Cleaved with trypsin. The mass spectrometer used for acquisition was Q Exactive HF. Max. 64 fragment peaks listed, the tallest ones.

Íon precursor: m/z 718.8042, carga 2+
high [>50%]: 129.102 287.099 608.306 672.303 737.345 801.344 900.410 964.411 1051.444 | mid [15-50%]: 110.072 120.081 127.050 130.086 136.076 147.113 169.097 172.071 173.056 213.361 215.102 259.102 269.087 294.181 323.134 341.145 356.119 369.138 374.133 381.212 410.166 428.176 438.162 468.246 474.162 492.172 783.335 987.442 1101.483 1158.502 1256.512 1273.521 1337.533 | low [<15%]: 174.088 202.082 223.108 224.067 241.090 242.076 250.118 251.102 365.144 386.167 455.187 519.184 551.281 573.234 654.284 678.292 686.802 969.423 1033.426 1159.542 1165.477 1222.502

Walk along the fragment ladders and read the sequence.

For the precursor at m/z 718.8042 in charge state 2+, the neutral mass is 1435.594 Da.

y series, C-terminal end first, starting from the mass of water plus a proton (19.018):
y1 147.113: +128.095 = K
y2 294.181: +147.068 = F
y3 381.212: +87.031 = S
y4 468.246: +87.034 = S
y6 672.303: +204.057 = a gap that fits G + M(+15.99) (order open)
y7 801.344: +129.041 = E
y8 964.411: +163.067 = Y
y9 1051.444: +87.033 = S
y10 1165.477: +114.033 = N
y11 1222.502: +57.025 = G
y12 1337.533: +115.031 = a gap consistent with D
The gap from the last y ion to the whole peptide (MH+) is 99.07, which corresponds to V

With a proton (1.007) as the starting point, the b ladder from the N-terminus reads:
b2 215.102: +214.095 = a gap that fits D + V (order open)
b4 386.167: +171.065 = a gap that fits G + N (order open)

From these steps alone: V(115.031 Da)GNSYE(204.057 Da)SSFK.

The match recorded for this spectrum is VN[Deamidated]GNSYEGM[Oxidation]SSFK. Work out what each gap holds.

N[Deamidated] accounts for the 115.031 gap (calc. 115.027).
GM[Oxidation] accounts for the 204.057 gap (calc. 204.057).
Whole peptide: calculated 1435.593 Da, measured 1435.594.

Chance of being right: 0.99
Peak labels: {"801.344": "y_7", "672.303": "y_6", "964.411": "y_8", "900.410": "y_8-CH4SO", "129.102": "y_1-H2O", "608.306": "y_6-CH4SO", "737.345": "y_7-CH4SO", "1051.444": "y_9", "287.099": "int N[Deamidated]GN", "987.442": "y_9-CH4SO", "468.246": "y_4", "147.113": "y_1", "294.181": "y_2", "130.086": "y_1-NH3", "381.212": "y_3", "374.133": "int N[Deamidated]GNS", "1337.533": "y_12", "136.076": "imm. Y", "783.335": "y_7-H2O", "120.081": "imm. F", "173.056": "int N[Deamidated]G", "1158.502": "y_11-CH4SO", "215.102": "b_2", "1101.483": "y_10-CH4SO", "259.102": "int GNS", "172.071": "int GN", "369.138": "b_4-NH3", "1222.502": "y_11", "223.108": "int SY-CO", "686.802": "prec-CH4SO++", "251.102": "int SY", "202.082": "int NS", "365.144": "int NSY", "1033.426": "y_9-H2O", "455.187": "b_5-H2O", "551.281": "y_5-CH4SO", "1165.477": "y_10", "174.088": "int NS-CO", "386.167": "b_4"}